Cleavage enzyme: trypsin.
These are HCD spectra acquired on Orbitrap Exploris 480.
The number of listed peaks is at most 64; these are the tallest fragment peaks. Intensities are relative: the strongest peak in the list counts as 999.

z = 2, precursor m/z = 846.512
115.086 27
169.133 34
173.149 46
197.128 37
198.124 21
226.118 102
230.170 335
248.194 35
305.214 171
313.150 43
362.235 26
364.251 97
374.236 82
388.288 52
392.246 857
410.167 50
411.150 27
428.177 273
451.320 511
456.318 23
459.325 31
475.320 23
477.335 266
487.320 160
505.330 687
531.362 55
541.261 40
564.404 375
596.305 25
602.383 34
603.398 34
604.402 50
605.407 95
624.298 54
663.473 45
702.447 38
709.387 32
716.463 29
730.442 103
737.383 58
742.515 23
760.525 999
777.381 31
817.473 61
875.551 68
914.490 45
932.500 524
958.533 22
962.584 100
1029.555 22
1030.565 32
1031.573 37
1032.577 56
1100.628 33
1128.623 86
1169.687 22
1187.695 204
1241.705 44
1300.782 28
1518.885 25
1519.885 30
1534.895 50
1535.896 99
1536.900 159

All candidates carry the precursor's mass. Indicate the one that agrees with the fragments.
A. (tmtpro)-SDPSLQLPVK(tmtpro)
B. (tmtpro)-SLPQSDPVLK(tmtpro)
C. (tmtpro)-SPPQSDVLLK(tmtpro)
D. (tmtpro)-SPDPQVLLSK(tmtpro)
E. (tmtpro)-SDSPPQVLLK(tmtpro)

Select B ((tmtpro)-SLPQSDPVLK(tmtpro)). Matched b and y ions: 6 for A, 17 for B, 6 for C, 4 for D and 6 for E.

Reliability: high
Peak identities: internal PV-CO (169.133); internal PV (197.128); internal PQ-CO (198.124); internal PQ (226.118); intact tag (305.214); internal PQS (313.150); a1 (364.251); b1 (392.246); internal PQSD (428.177); y1 (451.320); a2 (477.335); b2-H2O (487.320); b2 (505.330); y2 (564.404); b3 (602.383); internal PQSDPV (624.298); y3 (663.473); a4 (702.447); b4 (730.442); y4-H2O (742.515); y4 (760.525); b5 (817.473); y5 (875.551); b6-H2O (914.490); b6 (932.500); y6 (962.584); b7 (1029.555); a8 (1100.628); b8 (1128.623); y8-H2O (1169.687); y8 (1187.695); b9 (1241.705); y9 (1300.782)